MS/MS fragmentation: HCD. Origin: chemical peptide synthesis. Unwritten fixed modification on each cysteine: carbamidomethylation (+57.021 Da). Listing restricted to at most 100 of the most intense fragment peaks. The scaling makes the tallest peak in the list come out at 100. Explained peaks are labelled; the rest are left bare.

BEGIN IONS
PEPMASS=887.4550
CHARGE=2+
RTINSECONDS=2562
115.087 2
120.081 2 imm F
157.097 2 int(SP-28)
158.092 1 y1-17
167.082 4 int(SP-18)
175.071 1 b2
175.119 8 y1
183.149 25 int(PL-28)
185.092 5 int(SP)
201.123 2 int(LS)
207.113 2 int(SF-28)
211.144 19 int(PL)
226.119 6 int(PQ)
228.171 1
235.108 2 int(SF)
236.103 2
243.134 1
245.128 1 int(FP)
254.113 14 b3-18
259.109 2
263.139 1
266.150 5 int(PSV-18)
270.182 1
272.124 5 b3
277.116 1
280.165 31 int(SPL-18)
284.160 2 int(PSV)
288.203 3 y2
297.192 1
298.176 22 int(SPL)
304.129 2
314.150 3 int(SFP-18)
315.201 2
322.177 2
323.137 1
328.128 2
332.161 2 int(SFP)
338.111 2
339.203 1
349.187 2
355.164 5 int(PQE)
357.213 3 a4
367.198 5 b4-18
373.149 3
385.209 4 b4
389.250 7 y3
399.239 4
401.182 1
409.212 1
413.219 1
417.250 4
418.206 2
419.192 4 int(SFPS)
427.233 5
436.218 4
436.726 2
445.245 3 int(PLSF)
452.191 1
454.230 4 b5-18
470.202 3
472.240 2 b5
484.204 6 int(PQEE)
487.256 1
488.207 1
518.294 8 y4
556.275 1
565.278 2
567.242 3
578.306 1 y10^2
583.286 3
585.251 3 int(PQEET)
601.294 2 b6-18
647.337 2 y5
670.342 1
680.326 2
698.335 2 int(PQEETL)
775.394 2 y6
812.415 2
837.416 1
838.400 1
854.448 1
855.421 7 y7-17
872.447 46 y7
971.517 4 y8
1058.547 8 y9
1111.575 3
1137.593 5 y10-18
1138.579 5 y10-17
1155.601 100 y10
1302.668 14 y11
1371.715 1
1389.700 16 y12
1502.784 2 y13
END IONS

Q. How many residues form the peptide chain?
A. 16 residues.

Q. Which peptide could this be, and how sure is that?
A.
1. SSPLSFPSVPQEETLR	99%